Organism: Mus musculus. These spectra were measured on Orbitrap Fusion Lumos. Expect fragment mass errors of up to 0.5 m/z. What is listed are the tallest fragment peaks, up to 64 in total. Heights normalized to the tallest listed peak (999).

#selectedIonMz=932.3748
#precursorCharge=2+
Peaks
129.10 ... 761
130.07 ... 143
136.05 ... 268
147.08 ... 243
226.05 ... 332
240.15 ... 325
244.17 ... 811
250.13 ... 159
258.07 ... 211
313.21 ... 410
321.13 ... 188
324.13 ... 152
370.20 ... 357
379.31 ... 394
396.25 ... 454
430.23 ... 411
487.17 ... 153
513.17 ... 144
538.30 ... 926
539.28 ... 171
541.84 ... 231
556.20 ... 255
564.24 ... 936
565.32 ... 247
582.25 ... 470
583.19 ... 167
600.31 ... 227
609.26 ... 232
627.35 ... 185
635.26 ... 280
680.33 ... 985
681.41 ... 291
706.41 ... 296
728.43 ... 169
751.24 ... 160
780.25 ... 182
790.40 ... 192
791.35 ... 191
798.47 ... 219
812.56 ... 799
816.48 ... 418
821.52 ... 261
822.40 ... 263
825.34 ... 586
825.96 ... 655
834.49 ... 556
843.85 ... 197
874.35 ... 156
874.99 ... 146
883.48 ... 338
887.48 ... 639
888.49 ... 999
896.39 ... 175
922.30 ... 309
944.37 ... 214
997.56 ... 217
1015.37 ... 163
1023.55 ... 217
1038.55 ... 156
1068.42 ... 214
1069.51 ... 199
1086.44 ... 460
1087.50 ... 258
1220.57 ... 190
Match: KEGDGS(ph)ATTDAAPATS(ph)PK - high
Elemental formula: C69H116N20O36P2; Calculated mass: 1862.7336 Da; Mass error: +0.8 ppm; Intensity explained: 37%; Bonds covered: 9 of 17; Source protein: Neuromodulin (Gap43, P06837); Protein positions: 81-98; Neutral mass: 1862.735 Da; Order not shown by the fragments: K1-E2, G3-D4, S6-T8, T9-D10, P13-S16
Fragment matches: 129.10 -> y1-H2O, 147.08 -> y1, 226.05 -> y2-H2O, 240.15 -> b2-H2O, 244.17 -> y2, 258.07 -> b2, 313.21 -> y3-H3PO4, 430.23 -> b4, 487.17 -> b5, 556.20 -> b6-H3PO4, 582.25 -> y6-H3PO4, 627.35 -> b7-H3PO4, 680.33 -> y6, 681.41 -> y6 iso1, 728.43 -> b8-H3PO4, 751.24 -> y7, 822.40 -> y8, 883.48 -> prec-H3PO4^2, 944.37 -> b10-H3PO4, 1015.37 -> b11-H3PO4, 1038.55 -> y10, 1086.44 -> b12-H3PO4, 1087.50 -> b12-H3PO4 iso1